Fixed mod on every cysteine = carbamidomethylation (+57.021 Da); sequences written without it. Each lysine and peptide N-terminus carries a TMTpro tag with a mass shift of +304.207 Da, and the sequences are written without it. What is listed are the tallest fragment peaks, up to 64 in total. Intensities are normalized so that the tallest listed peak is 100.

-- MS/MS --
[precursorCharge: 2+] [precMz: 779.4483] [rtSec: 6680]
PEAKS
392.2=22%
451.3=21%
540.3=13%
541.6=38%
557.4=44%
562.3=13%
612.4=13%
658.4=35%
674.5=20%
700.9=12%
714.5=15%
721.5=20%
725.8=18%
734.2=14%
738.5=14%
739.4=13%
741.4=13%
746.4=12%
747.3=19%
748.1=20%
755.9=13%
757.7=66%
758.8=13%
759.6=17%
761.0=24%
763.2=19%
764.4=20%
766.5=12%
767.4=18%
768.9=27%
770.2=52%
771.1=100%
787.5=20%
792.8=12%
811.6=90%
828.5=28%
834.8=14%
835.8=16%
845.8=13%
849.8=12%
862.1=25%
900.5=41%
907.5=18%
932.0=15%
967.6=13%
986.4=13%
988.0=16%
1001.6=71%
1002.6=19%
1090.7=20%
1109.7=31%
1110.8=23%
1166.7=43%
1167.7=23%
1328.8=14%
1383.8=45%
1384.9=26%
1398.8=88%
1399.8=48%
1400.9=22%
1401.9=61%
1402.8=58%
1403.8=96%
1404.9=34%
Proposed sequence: SGPQILTPLGDR (high)
Chemical formula: C62[13C]7H117N17[15N]2O21
Bond coverage: 7 of 11
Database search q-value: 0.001
Source protein: NHS-like protein 3 (NHSL3, Q9P206)
Taxon: Homo sapiens
Measured neutral mass: 1556.882 Da
Residues whose order the peaks leave open: P3-Q4, P8-D11
Identified fragments: {"b1": 392.2, "y5": 557.4, "y6": 658.4, "b4": 674.5, "a5": 759.6, "parent-H2O(2+)": 770.2, "b5": 787.5, "b6": 900.5, "b7": 1001.6, "b7 13C": 1002.6, "y10": 1109.7, "y10 13C": 1110.8, "y11": 1166.7, "y11 13C": 1167.7, "b11": 1383.8, "b11 13C": 1384.9}

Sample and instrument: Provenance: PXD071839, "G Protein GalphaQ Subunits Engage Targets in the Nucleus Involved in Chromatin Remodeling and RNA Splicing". Sample organism: Homo sapiens. Experimental condition: strain: HEK293A; material: cells; extract: streptavidin pulldown of biotinylated proteins; multiplexed conditions: Galphaq(Q209L)-TurboID, Galphaq(wild type)-TurboID, TurboID-CaaX control. Protease used: trypsin. Acquired on Orbitrap Fusion with CID. The fragment scans are low resolution (about ±0.5 m/z).